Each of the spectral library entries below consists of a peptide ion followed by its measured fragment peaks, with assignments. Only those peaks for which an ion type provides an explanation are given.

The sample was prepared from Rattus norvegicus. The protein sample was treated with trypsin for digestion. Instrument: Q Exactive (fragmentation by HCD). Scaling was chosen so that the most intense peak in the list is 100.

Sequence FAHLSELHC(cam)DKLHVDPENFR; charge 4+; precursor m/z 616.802
662.325 100 y5
356.171 22 b3
777.353 22 y6
251.151 19 int. HL
191.118 12 a2
223.156 12 int. HL-CO
876.423 12 y7
209.104 9 int. AH
436.230 7 y3
685.327 7 b6
175.119 5 y1
331.666 5 y5++
467.223 5 int. HLSE
798.415 5 b7
338.161 4 b3-H2O
565.269 4 y4
749.367 4 y18+++
322.185 4 y2
219.113 4 b2
389.185 4 y6++
765.361 4 y12++
352.161 4 int. HVD
667.322 4 b6-H2O
Est. probability: 99%